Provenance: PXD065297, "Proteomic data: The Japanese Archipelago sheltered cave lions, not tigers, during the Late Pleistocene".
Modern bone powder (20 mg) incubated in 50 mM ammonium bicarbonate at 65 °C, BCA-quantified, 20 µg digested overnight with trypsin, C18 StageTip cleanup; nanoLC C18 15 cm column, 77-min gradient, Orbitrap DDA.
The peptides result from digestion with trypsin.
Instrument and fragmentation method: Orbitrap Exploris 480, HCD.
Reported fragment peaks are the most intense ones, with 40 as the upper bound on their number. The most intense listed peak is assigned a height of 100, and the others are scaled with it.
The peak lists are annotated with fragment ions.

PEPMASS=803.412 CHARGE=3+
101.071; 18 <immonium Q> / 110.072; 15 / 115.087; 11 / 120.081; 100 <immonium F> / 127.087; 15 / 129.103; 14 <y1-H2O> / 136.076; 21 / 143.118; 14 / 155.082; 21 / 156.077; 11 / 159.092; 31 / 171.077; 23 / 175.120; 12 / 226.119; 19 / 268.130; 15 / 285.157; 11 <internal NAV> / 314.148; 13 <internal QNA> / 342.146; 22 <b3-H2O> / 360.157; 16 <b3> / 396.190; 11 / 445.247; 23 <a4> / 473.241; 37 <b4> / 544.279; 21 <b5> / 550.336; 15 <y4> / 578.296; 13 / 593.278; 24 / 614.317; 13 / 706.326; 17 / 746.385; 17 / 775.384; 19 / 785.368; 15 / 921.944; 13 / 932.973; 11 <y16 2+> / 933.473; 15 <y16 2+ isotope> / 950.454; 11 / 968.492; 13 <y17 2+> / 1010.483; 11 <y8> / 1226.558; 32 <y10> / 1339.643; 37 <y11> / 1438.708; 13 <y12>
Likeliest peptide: [-17.0265]-QTFLALQNAVLSEETDDFKQK (confidence 0.90)
Calculated monoisotopic mass: 2407.1907 Da | Bond coverage: 8 of 20 | Measured neutral mass: 2407.214 Da | Residues whose order the peaks leave open: Q1-F3, L6-A9, S12-E13, E14-D17, F18-K21